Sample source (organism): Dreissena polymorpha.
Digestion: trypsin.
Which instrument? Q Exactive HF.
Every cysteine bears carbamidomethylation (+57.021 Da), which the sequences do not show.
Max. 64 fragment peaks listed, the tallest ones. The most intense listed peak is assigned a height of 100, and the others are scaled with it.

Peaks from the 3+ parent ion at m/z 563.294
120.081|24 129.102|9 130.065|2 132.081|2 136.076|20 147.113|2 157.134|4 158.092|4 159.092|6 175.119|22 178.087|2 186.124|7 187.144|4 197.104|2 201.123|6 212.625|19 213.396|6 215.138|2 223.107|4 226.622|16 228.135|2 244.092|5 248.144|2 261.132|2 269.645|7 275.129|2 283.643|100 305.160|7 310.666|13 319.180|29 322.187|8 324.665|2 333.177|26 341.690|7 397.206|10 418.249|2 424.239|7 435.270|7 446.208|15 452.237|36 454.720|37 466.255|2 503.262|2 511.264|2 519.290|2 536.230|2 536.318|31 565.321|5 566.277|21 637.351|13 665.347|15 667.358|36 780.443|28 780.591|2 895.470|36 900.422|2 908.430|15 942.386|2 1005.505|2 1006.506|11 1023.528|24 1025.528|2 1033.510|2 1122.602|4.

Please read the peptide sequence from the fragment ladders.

The neutral mass is 1686.860 Da for the 3+ precursor at m/z 563.294.

y series, C-terminal residue first, counted from water plus a proton (19.018):
y1 175.119: +156.101 = R
y2 322.187: +147.068 = F
y3 435.270: +113.083 = L/I
y4 536.318: +101.048 = T
y5 667.358: +131.040 = M
y6 780.443: +113.085 = L/I
y7 895.470: +115.027 = D
y8 1023.528: +128.058 = Q
y9 1122.602: +99.074 = V
MH+ minus the last y ion: 565.27 = a stretch of undetermined residues

b ions, from the N-terminus, starting at a proton (1.007):
b(n) 452.237: +451.230 = a stretch of undetermined residues
b(n) 566.277: +114.040 = N
b(n) 665.347: +99.070 = V
b(n) 908.430: +243.083 = a mass that would fit D + Q, or E + N, or G + W

Reading, N- to C-terminus: {451.230}NVQDLMTLFR (unresolved stretches are given as masses). Mass does not tell L from I, so L stands for either.

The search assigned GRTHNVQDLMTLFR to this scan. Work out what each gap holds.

GRTH weighs 451.229, for the gap of 451.230.
Peptide mass: 1686.862 Da (calculated).

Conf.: 99%
Ion assignments: 120.081 [imm. F] | 158.092 [b3^2] | 175.119 [y1] | 187.144 [internal-TL-CO] | 197.104 [b2-NH3] | 215.138 [internal-TL] | 226.622 [b4^2] | 228.135 [internal-VQ] | 244.092 [internal-QD] | 275.129 [b5-NH3^2] | 283.643 [b5^2] | 305.160 [y2-NH3] | 322.187 [y2] | 324.665 [b6-NH3^2] | 333.177 [b6^2] | 397.206 [b7^2] | 418.249 [y3-NH3] | 424.239 [a4] | 435.270 [y3] | 446.208 [b8-NH3^2] | 452.237 [b4] | 454.720 [b8^2] | 503.262 [y8-H2O^2] | 511.264 [b9^2] | 519.290 [y4-NH3] | 536.318 [y4] | 566.277 [b5] | 637.351 [a6] | 665.347 [b6] | 667.358 [y5] | 780.443 [y6] | 895.470 [y7] | 908.430 [b8] | 1006.506 [y8-NH3] | 1023.528 [y8] | 1122.602 [y9]